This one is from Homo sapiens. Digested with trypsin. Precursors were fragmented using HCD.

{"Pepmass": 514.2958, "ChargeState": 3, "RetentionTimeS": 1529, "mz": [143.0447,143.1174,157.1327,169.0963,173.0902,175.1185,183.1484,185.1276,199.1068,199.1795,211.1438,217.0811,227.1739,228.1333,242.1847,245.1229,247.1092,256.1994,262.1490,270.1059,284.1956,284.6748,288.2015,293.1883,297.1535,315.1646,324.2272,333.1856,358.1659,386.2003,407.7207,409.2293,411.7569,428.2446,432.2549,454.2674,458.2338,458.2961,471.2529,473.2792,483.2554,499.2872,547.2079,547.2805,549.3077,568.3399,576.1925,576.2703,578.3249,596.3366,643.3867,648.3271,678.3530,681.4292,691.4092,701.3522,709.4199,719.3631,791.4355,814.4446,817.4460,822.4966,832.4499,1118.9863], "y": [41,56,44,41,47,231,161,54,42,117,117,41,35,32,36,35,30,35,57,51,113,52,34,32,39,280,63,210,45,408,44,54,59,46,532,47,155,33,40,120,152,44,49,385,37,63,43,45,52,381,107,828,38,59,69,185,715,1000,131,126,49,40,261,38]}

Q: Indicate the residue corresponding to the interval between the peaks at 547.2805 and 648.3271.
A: Taking the difference yields 101.0466, in agreement with threonine (T), residue mass 101.0477.

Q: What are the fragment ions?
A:
int IA-CO 157.1327
int AP 169.0963
int AT 173.0902
y1 175.1185
int PI-CO 183.1484
int IA 185.1276
int IL-CO 199.1795
int PI 211.1438
int TD 217.0811
int IL 227.1739
y2-NH3 245.1229
y2 262.1490
b3-H2O 297.1535
b3 315.1646
int PIL 324.2272
y3 333.1856
b4 386.2003
y8-H2O²⁺ 407.7207
b8²⁺ 411.7569
y4 432.2549
b5 483.2554
y5 547.2805
a6 568.3399
b6-H2O 578.3249
b6 596.3366
y6 648.3271
a7 681.4292
b7-H2O 691.4092
y7-H2O 701.3522
b7 709.4199
y7 719.3631
y8-H2O 814.4446
b8 822.4966
y8 832.4499

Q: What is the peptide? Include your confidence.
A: (+42.01)-SGKAPILIATDVASR
Confidence in the match: 0.99

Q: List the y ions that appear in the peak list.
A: y1, y2, y3, y4, y5, y6, y7 and y8.

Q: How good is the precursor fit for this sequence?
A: The error is +2.3 ppm, given a calculated m/z of 514.2946.